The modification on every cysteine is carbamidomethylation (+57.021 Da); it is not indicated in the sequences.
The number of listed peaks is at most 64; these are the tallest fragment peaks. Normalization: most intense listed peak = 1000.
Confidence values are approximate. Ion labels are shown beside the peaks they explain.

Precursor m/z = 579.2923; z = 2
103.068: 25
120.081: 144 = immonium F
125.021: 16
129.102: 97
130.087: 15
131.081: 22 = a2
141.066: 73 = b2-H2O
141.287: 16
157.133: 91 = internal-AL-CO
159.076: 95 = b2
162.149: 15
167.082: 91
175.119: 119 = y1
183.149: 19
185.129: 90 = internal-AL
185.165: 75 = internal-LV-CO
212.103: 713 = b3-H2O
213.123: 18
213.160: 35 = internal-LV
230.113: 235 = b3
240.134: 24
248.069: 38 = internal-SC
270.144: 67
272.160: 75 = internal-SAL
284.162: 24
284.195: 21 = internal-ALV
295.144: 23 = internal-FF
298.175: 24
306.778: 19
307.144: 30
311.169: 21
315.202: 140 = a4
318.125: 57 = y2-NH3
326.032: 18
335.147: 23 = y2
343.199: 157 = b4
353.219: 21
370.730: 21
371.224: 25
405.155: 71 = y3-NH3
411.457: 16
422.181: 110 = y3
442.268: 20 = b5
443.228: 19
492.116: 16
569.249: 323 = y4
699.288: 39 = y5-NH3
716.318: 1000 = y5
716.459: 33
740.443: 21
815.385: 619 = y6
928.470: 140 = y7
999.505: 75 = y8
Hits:
#1 ASALVFFSCR [99%]
Molecular formula: C52H80N14O14S | Precursor error: +0.1 ppm | Backbone bonds with an ion: 8 of 9 | Source protein: Alpha-N-acetylgalactosaminidase (NAGA, P17050) | Residues whose order the peaks leave open: A1-S2

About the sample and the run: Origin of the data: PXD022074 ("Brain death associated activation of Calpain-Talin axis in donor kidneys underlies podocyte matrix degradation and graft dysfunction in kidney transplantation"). The analysed material came from Homo sapiens. Conditions of this sample: run type: fraction series; material: kidney cortex biopsy, pooled; fraction: gel slice 14. The protease here was trypsin. Note that the instrument was Q Exactive HF.